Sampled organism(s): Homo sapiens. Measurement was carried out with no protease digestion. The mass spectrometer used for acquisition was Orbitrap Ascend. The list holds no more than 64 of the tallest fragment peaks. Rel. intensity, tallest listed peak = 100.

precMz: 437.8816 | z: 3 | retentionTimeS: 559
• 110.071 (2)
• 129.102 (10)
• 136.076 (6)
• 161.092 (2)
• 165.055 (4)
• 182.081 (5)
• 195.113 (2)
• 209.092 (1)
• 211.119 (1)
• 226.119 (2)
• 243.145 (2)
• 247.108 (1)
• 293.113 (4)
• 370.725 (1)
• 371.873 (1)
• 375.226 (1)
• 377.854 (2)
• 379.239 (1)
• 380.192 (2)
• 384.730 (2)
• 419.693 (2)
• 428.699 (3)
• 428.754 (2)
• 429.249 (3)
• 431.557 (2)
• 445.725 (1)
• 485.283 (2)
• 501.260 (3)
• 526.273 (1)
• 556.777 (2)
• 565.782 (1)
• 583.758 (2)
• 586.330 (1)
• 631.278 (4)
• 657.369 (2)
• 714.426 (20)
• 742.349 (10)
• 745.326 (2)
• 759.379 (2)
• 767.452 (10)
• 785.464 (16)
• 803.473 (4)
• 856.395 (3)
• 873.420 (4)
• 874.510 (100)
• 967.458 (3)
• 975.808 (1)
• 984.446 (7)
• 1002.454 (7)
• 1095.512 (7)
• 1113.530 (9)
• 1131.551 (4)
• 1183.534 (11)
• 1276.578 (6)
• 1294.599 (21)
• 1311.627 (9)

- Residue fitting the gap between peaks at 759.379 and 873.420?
  Taking the difference yields 114.041, in agreement with asparagine (N), residue mass 114.043.

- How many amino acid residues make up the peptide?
  The peptide is 11 residues long.

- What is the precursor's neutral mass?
  (m/z − 1.00728) × 3 = 1310.623 Da.

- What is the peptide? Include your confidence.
  KSRGNTDNKEY (99%)

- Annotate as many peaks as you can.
  182.081  y_1 +Y
1183.534  y_10
759.379  b_7
380.192  b_7(2+)
873.420  b_8 +N
501.260  b_9(2+) +K
565.782  b_10(2+) +E
293.113  y_2-H2O
583.758  y_10-NH3(2+)
526.273  b_5-NH3
742.349  b_7-NH3
856.395  b_8-NH3
428.699  b_8-NH3(2+)
1113.530  b_10-NH3
556.777  b_10-H2O(2+)
1311.627  parent
136.076  immonium Y

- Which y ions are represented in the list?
  y1 and y10.

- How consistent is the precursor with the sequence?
  Calculated m/z 437.8811 implies an error of +1.1 ppm.